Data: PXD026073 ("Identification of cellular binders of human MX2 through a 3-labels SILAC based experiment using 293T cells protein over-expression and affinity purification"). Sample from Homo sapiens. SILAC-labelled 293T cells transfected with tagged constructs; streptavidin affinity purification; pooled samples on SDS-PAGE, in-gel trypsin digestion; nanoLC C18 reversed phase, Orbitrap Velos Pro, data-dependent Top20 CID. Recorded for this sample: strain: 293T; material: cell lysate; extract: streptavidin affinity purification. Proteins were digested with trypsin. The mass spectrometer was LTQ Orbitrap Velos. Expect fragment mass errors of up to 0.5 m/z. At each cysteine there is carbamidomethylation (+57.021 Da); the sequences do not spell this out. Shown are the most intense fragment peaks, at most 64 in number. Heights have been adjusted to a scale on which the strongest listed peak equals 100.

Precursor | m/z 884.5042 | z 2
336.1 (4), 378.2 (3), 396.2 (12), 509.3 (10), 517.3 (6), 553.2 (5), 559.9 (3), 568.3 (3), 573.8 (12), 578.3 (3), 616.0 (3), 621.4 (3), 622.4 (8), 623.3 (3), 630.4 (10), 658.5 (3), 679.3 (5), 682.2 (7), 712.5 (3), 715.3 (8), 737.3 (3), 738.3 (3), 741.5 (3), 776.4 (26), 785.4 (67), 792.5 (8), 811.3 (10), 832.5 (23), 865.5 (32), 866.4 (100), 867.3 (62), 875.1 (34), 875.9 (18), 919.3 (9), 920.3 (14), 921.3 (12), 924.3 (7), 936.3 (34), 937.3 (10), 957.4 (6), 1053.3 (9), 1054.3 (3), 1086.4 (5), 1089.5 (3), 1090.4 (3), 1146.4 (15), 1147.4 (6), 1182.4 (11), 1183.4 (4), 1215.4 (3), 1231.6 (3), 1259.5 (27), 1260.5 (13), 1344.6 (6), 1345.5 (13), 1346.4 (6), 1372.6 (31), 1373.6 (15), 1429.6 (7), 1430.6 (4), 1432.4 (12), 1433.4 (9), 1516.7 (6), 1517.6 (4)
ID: ALCATR[Label:13C(6)]QEPLLIGSTK[Label:2H(4)], very high, 99%
Modified residues: a heavy SILAC label on R6 and a SILAC label on K16; Calculated mass: 1766.9958 Da; Precursor mass error: -1.1 ppm; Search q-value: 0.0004; Organism: Homo sapiens
Fragment assignments: 936.3 -> b8 | 875.1 -> precursor-H2O^2+ | 1372.6 -> b12 | 1259.5 -> b11 | 832.5 -> y8 | 1373.6 -> b12 13C | 1146.4 -> b10 | 1260.5 -> b11 13C | 396.2 -> y4 | 573.8 -> b10^2+ | 509.3 -> y5 | 630.4 -> b11^2+ | 937.3 -> b8 13C | 919.3 -> b8-NH3 | 715.3 -> b13^2+ | 792.5 -> y14^2+ | 622.4 -> y6 | 1429.6 -> b13 | 1147.4 -> b10 13C | 1516.7 -> b14 | 679.3 -> b6 | 1430.6 -> b13 13C | 1517.6 -> b14 13C | 378.2 -> y4-H2O | 712.5 -> y13^2+ | 623.3 -> y6 13C | 1231.6 -> a11 | 1089.5 -> y10